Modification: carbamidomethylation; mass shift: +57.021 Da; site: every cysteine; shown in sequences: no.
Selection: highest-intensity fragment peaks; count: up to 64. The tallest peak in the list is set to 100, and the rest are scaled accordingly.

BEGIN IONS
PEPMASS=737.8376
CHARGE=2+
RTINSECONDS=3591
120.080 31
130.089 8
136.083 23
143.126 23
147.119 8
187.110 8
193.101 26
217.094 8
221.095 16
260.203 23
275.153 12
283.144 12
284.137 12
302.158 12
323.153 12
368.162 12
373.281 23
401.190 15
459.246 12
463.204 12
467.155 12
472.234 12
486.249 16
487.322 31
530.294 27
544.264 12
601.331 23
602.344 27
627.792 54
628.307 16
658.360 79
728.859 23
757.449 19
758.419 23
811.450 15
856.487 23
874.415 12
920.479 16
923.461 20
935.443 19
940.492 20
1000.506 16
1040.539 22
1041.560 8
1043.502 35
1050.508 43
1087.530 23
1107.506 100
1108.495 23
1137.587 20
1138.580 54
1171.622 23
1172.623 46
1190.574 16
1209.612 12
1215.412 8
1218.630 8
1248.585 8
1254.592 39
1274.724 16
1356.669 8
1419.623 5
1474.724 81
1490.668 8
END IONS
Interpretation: GYFGDM(ox)WDNILK
P(correct): 99%
Mods: oxidation on M6
Chemical formula: C68H95N15O20S
Mass error: +0.5 ppm
Explained intensity: 26%
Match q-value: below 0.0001
Precursor neutral mass: 1473.661 Da
Peak identities:
1107.506  y9
627.792  y10²⁺
1050.508  y8
1254.592  y10
487.322  y4
120.080  imm. F
602.344  y5
373.281  y3
221.095  b2
368.162  b3

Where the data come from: The proteins underwent trypsin digestion.